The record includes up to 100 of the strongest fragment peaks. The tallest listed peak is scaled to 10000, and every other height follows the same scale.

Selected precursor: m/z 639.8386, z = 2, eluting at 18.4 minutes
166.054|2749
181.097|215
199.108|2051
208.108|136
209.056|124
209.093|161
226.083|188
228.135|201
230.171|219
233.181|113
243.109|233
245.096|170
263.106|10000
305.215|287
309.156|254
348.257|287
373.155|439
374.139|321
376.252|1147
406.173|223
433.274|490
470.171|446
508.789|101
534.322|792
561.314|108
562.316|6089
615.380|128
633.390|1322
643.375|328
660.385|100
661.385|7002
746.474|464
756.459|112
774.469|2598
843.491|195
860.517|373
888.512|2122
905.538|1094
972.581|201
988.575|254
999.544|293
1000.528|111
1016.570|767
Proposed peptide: [+304.2071]-AGEVINQPM[+15.9949] (99%)
Elemental formula: C48[13C]7H92N12[15N]2O18S
Calculated monoisotopic mass: 1277.6610 Da
Precursor error: +1.3 ppm
Species: Mus musculus
Observed mass: 1277.663 Da
Termini: one end was not made by the enzyme
Stretches of unproven order: none
Peak assignments:
166.054 → y1
199.108 → y2-CH4SO
228.135 → internal IN
243.109 → internal NQ
245.096 → y2-H2O
263.106 → y2
305.215 → cleaved tag
348.257 → a1
373.155 → y3-H2O
374.139 → y3-NH3
376.252 → b1
433.274 → b2
534.322 → a3
562.316 → b3
633.390 → a4
643.375 → b4-H2O
661.385 → b4
746.474 → a5
756.459 → b5-H2O
774.469 → b5
860.517 → a6
888.512 → b6
988.575 → a7
999.544 → b7-NH3
1016.570 → b7

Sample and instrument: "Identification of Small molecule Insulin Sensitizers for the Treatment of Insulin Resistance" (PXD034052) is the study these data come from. The sample was sourced from Mus musculus. The study develops a luminescence-based high-throughput assay for GLUT4 translocation and identifies a small-molecule insulin sensitizer that acts through Unc119 proteins, independently of PPAR. Proteomics samples were TMTpro 16-plex labelled, pooled and fractionated, so each run holds a mix of conditions. The sample: multiplex: pooled TMTpro-16plex channels of mixed experimental conditions. Enzyme used for proteolysis: trypsin. Spectra were acquired by HCD fragmentation; the instrument was Orbitrap Eclipse.